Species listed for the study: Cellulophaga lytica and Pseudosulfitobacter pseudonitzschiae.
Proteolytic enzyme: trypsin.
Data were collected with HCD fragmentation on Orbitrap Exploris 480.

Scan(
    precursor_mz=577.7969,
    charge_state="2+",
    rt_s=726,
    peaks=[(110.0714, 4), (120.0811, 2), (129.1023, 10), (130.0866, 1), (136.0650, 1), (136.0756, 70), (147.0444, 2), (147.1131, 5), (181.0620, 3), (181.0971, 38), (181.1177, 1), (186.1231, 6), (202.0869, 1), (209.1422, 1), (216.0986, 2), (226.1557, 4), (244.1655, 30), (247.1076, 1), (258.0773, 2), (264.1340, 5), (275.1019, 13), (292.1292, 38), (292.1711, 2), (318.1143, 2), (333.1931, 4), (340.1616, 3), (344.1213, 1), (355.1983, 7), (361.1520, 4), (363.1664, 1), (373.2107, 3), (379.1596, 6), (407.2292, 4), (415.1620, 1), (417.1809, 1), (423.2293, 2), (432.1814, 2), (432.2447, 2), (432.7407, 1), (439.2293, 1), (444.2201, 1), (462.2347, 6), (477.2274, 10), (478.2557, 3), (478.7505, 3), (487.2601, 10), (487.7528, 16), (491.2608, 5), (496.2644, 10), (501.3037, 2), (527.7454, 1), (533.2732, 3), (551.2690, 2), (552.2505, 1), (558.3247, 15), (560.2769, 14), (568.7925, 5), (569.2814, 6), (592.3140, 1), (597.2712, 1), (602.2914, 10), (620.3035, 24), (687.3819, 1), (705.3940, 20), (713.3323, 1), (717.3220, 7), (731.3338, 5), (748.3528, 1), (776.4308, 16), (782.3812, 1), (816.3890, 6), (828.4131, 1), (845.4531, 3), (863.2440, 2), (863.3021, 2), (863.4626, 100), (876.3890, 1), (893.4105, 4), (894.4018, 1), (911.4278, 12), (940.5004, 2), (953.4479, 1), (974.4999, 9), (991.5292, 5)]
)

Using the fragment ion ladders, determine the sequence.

The precursor appears at m/z 577.7969 with charge 2+; its neutral mass is 1153.579 Da.

y series, reading in from the C-terminus, initial value water plus a proton (19.018):
y1 147.1131: +128.0953 = K
y2 244.1655: +97.0524 = P
y3 373.2107: +129.0452 = E
y4 501.3037: +128.0930 = K
y5 558.3247: +57.0210 = G
y6 705.3940: +147.0693 = F
y7 776.4308: +71.0368 = A
y8 863.4626: +87.0318 = S
y9 991.5292: +128.0666 = Q
Subtract the last y ion from the whole peptide (MH+): 163.06 = Y

b ions: N-terminus first, starting mass one proton (1.007):
b2 292.1292: +291.1219 = a gap consistent with Q + Y
b3 379.1596: +87.0304 = S
b5 597.2712: +218.1116 = a gap consistent with A + F
b7 782.3812: +185.1100 = a gap consistent with G + K
b8 911.4278: +129.0466 = E
The whole peptide (MH+ - H2O) lies 225.15 above the last b ion, matching a gap consistent with K + P

The matching sequence is YQSAFGKEPK, which has a calculated mass of 1153.577 Da.

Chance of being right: 99%
Explained peaks:
| m/z | ion |
|---|---|
| 120.0811 | imm. F |
| 129.1023 | y(1)-H2O |
| 130.0866 | y(1)-NH3 |
| 136.0756 | imm. Y |
| 147.1131 | y(1) |
| 186.1231 | internal GK |
| 216.0986 | internal QS |
| 226.1557 | y(2)-H2O |
| 244.1655 | y(2) |
| 264.1340 | a(2) |
| 275.1019 | b(2)-NH3 |
| 292.1292 | b(2) |
| 333.1931 | internal FGK |
| 355.1983 | y(3)-H2O |
| 361.1520 | b(3)-H2O |
| 363.1664 | internal SAFG |
| 373.2107 | y(3) |
| 379.1596 | b(3) |
| 423.2293 | y(8)-H2O²⁺ |
| 462.2347 | internal FGKE |
| 487.2601 | y(9)-H2O²⁺ |
| 487.7528 | y(9)-NH3²⁺ |
| 496.2644 | y(9)²⁺ |
| 501.3037 | y(4) |
| 558.3247 | y(5) |
| 568.7925 | precursor-H2O²⁺ |
| 569.2814 | precursor-NH3²⁺ |
| 597.2712 | b(5) |
| 687.3819 | y(6)-H2O |
| 705.3940 | y(6) |
| 776.4308 | y(7) |
| 782.3812 | b(7) |
| 845.4531 | y(8)-H2O |
| 863.4626 | y(8) |
| 893.4105 | b(8)-H2O |
| 894.4018 | b(8)-NH3 |
| 911.4278 | b(8) |
| 974.4999 | y(9)-NH3 |
| 991.5292 | y(9) |
Likely also present: TTHVDYYTR, 2+, precursor 578.27. Ions: b(3) 340.1616, b(4) 439.2293, y(4) 602.2914, b(6) 717.3220, y(6) 816.3890, y(7) 953.4479